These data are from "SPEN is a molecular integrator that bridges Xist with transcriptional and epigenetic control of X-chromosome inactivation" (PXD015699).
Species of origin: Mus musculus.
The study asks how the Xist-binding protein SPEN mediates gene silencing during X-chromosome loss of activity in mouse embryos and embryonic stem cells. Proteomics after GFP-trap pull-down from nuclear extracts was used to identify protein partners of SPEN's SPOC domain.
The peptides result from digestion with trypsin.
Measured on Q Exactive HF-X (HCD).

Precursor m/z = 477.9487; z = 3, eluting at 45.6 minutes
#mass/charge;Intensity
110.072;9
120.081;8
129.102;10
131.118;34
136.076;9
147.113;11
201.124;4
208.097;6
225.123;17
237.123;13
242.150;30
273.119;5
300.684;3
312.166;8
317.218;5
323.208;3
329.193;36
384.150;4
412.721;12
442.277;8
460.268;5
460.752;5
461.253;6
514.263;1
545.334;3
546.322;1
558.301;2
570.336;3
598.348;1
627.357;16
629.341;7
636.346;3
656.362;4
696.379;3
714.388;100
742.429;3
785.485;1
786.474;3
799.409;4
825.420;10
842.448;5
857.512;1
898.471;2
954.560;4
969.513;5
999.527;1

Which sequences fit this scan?
QVIHPALQEVGLK
Confidence: confident, 98%

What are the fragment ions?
{"imm. H": 110.072, "y1-H2O": 129.102, "y1": 147.113, "y3": 317.218, "b3-H2O": 323.208, "b4-H2O": 460.268, "b4-NH3": 461.253, "y5": 545.334, "y10^2": 546.322, "b5-NH3": 558.301, "b6-NH3": 629.341, "y6-NH3": 656.362, "b7-NH3": 742.429, "y7": 786.474, "y8": 857.512, "y9": 954.560, "b9-NH3": 999.527}